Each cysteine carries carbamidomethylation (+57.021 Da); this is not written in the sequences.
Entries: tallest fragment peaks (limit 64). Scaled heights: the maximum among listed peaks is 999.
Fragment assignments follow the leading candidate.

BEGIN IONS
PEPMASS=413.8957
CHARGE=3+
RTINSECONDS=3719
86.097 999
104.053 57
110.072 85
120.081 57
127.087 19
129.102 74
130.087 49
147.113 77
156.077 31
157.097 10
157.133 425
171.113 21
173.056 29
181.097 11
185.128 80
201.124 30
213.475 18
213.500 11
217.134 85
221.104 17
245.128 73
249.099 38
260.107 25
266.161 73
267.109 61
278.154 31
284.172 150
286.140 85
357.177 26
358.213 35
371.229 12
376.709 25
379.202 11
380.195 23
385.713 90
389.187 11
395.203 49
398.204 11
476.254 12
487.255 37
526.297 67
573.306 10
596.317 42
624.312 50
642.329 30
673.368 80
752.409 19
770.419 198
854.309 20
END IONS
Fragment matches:
86.097	imm. L/I
157.133	a2
770.419	y6
284.172	y2
385.713	y6 2+
286.140	internal-LGD
110.072	imm. H
217.134	internal-PF-CO
185.128	b2
673.368	y5
147.113	y1
129.102	y1-H2O
266.161	y2-H2O
245.128	internal-PF
526.297	y4
267.109	internal-EH
120.081	imm. F
624.312	internal-PFIEH
395.203	y3-H2O
130.087	y1-NH3
249.099	internal-EH-H2O
487.255	internal-PFIE
358.213	internal-IPF
173.056	internal-GD
357.177	b4
376.709	y6-H2O 2+
380.195	internal-IEH
171.113	internal-LG
752.409	y6-H2O
Match: ALGDIPFIEHK
Reliability: 99%
Formula: C58H90N14O16
Backbone bonds with an ion: 7 of 10
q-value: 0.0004
Stretches of unproven order: A1-L2, G3-D4, I8-E9

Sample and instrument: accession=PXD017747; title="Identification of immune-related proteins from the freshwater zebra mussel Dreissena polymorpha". organism=Dreissena polymorpha. The enzyme used for digestion was trypsin. Acquired on Q Exactive HF.